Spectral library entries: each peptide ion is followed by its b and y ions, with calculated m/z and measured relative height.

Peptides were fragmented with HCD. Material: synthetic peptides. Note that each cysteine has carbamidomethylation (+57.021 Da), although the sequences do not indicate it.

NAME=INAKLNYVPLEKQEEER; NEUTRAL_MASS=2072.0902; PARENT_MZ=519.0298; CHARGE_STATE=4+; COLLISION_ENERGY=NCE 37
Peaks
	175.1190 [370] [y1]
	228.1343 [110] [b2]
	304.1616 [210] [y2]
	354.1805 [90] [y8³⁺]
	386.5314 [80] [y9³⁺]
	409.7038 [110] [y6²⁺]
	427.2664 [120] [b4]
	433.2041 [130] [y3]
	474.2251 [100] [y7²⁺]
	530.7671 [180] [y8²⁺]
	540.3504 [60] [b5]
	562.2467 [200] [y4]
	579.2935 [999] [y9²⁺]
	654.3933 [110] [b6]
	690.3053 [450] [y5]
	692.4034 [50] [b12²⁺]
	817.4567 [250] [b7]
	818.4003 [500] [y6]
	947.4429 [629] [y7]
	1060.5270 [270] [y8]
	1157.5797 [80] [y9]

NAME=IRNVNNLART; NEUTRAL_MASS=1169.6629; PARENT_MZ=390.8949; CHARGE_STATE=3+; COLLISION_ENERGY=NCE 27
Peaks
	120.0655 [20] [y1]
	230.6475 [20] [y4²⁺]
	242.1555 [10] [b4²⁺]
	270.1924 [40] [b2]
	276.1666 [170] [y2]
	299.1770 [50] [b5²⁺]
	347.2037 [999] [y3]
	356.1985 [70] [b6²⁺]
	384.2354 [240] [b3]
	412.7405 [10] [b7²⁺]
	460.2878 [270] [y4]
	483.3038 [210] [b4]
	529.2967 [30] [y9²⁺]
	574.3307 [210] [y5]
	597.3467 [250] [b5]
	688.3737 [40] [y6]
	711.3896 [340] [b6]

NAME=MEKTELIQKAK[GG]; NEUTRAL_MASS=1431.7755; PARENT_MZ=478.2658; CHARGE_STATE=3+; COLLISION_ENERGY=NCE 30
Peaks
	261.0904 [200] [b2]
	261.1557 [210] [y1]
	332.1928 [250] [y2]
	366.6835 [130] [b6²⁺]
	389.1853 [90] [b3]
	460.2878 [290] [y3]
	472.2822 [170] [y7²⁺]
	490.2330 [150] [b4]
	586.8535 [190] [y9²⁺]
	588.3464 [470] [y4]
	619.2756 [360] [b5]
	651.3748 [250] [y10²⁺]
	701.4304 [220] [y5]
	732.3597 [999] [b6]
	845.4437 [100] [b7]

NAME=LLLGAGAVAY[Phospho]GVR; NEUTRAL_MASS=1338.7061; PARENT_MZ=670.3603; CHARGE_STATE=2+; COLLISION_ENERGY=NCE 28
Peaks
	175.1190 [40] [y1]
	227.1754 [639] [b2]
	331.2088 [60] [y3]
	340.2595 [60] [b3]
	397.2809 [50] [b4]
	468.3181 [50] [b5]
	472.2235 [40] [y9²⁺]
	500.7342 [30] [y10²⁺]
	525.3395 [20] [b6]
	557.2762 [300] [y11²⁺]
	574.2385 [120] [y4]
	596.3766 [50] [b7]
	613.8183 [30] [y12²⁺]
	645.2756 [450] [y5]
	695.4450 [30] [b8]
	744.3440 [430] [y6]
	815.3811 [190] [y7]
	872.4026 [789] [y8]
	943.4397 [270] [y9]
	1000.4612 [999] [y10]
	1113.5453 [480] [y11]
	1226.6293 [10] [y12]

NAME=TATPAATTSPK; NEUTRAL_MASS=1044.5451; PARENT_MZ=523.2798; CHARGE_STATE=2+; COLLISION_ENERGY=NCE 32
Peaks
	147.1128 [150] [y1]
	173.0921 [659] [b2]
	244.1656 [320] [y2]
	274.1397 [200] [b3]
	331.1976 [130] [y3]
	386.7136 [649] [y8²⁺]
	432.2453 [110] [y4]
	437.2375 [90] [y9²⁺]
	442.2296 [80] [b5]
	533.2930 [130] [y5]
	604.3301 [350] [y6]
	675.3672 [400] [y7]
	772.4199 [999] [y8]
	873.4677 [180] [y9]

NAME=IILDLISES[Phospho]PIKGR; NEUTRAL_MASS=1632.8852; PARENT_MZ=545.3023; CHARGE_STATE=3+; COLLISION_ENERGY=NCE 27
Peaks
	175.1190 [20] [y1]
	227.1754 [300] [b2]
	232.1404 [50] [y2]
	285.6897 [10] [y5²⁺]
	340.2595 [30] [b3]
	360.2354 [20] [y3]
	433.7102 [10] [y7²⁺]
	455.2864 [70] [b4]
	477.2262 [100] [y8²⁺]
	533.7682 [140] [y9²⁺]
	568.3705 [20] [b5]
	570.3722 [60] [y5]
	590.3103 [170] [y10²⁺]
	647.8238 [260] [y11²⁺]
	704.3658 [999] [y12²⁺]
	737.3705 [20] [y6]
	760.9078 [160] [y13²⁺]
	866.4131 [20] [y7]
	953.4452 [120] [y8]
	1066.5293 [30] [y9]

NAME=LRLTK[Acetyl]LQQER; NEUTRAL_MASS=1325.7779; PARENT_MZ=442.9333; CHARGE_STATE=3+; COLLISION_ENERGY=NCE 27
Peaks
	175.1190 [160] [y1]
	270.1924 [50] [b2]
	280.6430 [40] [y4²⁺]
	304.1616 [160] [y2]
	327.7185 [400] [b5²⁺]
	337.1850 [60] [y5²⁺]
	383.2765 [30] [b3]
	384.2605 [90] [b6²⁺]
	422.2378 [30] [y6²⁺]
	432.2201 [699] [y3]
	448.2898 [30] [b7²⁺]
	484.3242 [140] [b4]
	512.3191 [20] [b8²⁺]
	560.2787 [999] [y4]
	607.3542 [30] [y9²⁺]
	654.4297 [979] [b5]
	673.3628 [420] [y5]
	767.5138 [250] [b6]
	843.4683 [20] [y6]
	895.5724 [40] [b7]